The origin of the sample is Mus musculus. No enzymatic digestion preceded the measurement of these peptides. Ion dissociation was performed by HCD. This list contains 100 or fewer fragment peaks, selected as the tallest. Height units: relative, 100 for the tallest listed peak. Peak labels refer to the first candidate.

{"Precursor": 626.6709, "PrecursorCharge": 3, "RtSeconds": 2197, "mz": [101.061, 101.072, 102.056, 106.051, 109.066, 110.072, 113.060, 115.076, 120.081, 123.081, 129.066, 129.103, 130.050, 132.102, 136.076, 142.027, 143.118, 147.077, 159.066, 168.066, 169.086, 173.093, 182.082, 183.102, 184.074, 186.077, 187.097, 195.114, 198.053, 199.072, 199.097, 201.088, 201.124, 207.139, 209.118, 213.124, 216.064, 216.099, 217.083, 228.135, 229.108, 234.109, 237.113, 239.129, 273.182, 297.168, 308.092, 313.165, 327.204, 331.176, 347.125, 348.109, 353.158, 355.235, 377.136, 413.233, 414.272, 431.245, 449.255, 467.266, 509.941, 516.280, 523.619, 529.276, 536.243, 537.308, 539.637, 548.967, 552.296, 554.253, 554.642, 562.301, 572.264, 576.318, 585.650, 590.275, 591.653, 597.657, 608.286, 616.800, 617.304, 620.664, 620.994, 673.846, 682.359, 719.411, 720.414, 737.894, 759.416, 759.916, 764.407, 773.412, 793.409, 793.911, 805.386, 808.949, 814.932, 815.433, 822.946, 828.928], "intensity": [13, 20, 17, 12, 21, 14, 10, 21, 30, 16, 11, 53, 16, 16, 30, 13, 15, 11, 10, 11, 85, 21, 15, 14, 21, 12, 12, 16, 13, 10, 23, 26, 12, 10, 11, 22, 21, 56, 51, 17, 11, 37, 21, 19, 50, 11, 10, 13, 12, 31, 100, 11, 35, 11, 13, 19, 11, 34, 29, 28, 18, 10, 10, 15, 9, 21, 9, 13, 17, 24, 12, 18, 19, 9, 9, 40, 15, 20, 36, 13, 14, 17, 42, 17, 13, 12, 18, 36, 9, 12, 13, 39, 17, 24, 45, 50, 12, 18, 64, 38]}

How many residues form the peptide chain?
The peptide is 16 residues long.

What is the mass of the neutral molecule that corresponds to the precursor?
The calculation (m/z − 1.00728) × 3 returns 1876.991 Da.

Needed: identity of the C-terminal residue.
Residue: serine (S).

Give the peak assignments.
imm Q = 101.07, a1 = 102.06, y1 = 106.05, b1 = 130.05, imm Y = 136.08, y2-H2O = 216.10, y2-NH3 = 217.08, y2 = 234.11, y10^2 = 537.31, b4 = 562.30, precursor-H2O^3 = 620.66, precursor-NH3^3 = 620.99, b11^2 = 673.85, b12^2 = 737.89, b13-H2O^2 = 764.41, b13^2 = 773.41, b6 = 805.39, b14^2 = 822.95

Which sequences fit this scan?
(+42.01)-SRIYQDSALRNKAVQS
Confidence: firm